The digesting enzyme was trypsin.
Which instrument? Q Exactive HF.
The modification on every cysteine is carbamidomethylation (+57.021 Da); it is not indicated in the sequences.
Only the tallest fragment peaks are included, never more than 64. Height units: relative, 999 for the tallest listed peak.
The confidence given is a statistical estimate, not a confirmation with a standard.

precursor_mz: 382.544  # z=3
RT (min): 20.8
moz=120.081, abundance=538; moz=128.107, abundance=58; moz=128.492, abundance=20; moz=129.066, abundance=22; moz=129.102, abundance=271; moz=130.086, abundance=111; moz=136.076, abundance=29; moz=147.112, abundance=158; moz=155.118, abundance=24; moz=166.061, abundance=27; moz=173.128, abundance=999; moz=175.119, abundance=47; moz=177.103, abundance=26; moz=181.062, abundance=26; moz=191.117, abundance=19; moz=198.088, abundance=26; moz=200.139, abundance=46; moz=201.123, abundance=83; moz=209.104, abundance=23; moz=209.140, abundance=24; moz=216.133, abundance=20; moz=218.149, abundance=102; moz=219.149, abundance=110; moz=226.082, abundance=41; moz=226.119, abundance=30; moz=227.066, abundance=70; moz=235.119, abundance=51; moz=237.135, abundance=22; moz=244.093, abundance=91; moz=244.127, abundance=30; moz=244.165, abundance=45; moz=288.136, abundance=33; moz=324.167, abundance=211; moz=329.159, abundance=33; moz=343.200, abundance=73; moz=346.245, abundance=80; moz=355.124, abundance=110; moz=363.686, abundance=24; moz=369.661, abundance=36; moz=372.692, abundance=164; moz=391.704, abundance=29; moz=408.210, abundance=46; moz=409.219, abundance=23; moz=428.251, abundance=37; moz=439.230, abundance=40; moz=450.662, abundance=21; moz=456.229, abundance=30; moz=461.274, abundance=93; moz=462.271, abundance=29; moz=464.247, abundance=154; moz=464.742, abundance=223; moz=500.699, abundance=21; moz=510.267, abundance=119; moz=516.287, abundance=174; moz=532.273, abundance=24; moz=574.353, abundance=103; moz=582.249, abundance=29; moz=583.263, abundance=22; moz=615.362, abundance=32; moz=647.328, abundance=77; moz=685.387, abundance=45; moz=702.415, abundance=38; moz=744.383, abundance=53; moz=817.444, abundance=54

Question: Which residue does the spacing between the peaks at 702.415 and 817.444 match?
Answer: The spacing of 115.029 matches aspartate (D), whose residue mass is 115.027.

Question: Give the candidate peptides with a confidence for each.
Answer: SIQDQLDKAK, near certain

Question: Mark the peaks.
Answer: y1-H2O 129.10 | y1-NH3 130.09 | y1 147.11 | a2 173.13 | y2-H2O 200.14 | b2 201.12 | internal DK-CO 216.13 | y2 218.15 | internal QD 244.09 | internal DK 244.13 | y6-NH3++ 343.20 | y3 346.25 | y7++ 409.22 | internal LDKA 428.25 | b8-NH3++ 456.23 | y4 461.27 | y8-H2O++ 464.25 | b8++ 464.74 | y5 574.35 | y6-NH3 685.39 | y6 702.42 | y7 817.44

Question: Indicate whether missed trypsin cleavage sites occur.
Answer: Missed after K8; count 1.

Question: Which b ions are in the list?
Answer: b2 and b8.

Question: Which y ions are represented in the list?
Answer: y1, y2, y3, y4, y5, y6 and y7.